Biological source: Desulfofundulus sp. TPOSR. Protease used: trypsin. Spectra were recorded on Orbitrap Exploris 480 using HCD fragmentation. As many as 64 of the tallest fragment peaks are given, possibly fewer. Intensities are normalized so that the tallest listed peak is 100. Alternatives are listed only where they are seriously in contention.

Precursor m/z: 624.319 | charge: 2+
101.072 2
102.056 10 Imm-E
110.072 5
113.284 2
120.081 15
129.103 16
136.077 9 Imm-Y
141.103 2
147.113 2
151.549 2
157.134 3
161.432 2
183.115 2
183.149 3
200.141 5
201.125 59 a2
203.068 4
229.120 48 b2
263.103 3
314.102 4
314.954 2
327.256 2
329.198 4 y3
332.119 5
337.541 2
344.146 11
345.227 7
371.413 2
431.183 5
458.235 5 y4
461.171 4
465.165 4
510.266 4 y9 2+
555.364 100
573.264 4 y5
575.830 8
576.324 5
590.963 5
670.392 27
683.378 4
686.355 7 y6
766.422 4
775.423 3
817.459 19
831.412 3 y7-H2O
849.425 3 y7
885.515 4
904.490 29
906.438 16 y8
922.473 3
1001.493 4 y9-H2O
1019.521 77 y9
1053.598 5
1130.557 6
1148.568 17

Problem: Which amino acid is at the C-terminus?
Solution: R, that is, arginine.

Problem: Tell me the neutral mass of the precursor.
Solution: The calculation (m/z − 1.00728) × 2 returns 1246.623 Da.

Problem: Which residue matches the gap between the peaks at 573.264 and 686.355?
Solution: A difference of 113.091 is observed; it matches leucine or isoleucine (L/I), residue mass 113.084.

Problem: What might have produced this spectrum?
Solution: DIIGYLDEPGR
Conf.: 0.99
Could also be: none found

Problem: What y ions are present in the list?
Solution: y3, y4, y5, y6, y7, y8 and y9.